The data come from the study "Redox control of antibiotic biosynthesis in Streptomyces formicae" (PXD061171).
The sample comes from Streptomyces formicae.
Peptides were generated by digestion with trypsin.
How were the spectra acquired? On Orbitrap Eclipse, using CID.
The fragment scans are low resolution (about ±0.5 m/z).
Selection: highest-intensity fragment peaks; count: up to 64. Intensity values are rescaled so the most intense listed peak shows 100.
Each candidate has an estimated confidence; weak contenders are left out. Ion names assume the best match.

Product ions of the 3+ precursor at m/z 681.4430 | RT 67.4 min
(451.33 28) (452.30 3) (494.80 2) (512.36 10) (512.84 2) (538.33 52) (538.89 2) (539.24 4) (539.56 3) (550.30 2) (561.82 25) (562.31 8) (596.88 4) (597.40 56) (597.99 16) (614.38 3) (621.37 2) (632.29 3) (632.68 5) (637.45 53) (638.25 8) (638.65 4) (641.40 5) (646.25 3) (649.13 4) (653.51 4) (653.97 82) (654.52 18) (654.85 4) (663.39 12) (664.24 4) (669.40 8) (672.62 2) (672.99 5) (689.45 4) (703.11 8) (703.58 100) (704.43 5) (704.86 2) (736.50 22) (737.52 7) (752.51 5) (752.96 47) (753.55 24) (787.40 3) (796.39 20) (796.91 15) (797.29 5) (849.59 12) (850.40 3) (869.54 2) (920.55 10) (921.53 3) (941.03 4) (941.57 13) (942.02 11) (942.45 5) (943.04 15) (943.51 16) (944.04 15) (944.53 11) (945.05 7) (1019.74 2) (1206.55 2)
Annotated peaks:
451.33 → y1
538.33 → y2
637.45 → y3
736.50 → y4
849.59 → y5
920.55 → y6
1019.74 → y7
653.51 → y11(2+)
512.36 → b5(2+)
561.82 → b6(2+)
597.40 → b7(2+)
703.58 → b9(2+)
752.96 → b10(2+)
796.39 → b11(2+)
452.30 → y1 isotope
638.25 → y3 isotope
850.40 → y5 isotope
921.53 → y6 isotope
Putative peptide: (+304.21)-K(+304.21)AGSAVALVVSK(+304.21)
Estimated confidence: confident
Modifications: a TMTpro tag on the N-terminus, a TMTpro tag on K1 and a TMTpro tag on K12
Molecular formula: C74[13C]21H167N17[15N]6O24
Intensity explained: 54%
Protein match: non-specific serine/threonine protein kinase (KY5_2093, A0A291Q5U8)
Residues: 515-526
Protein's organism: Streptomyces formicae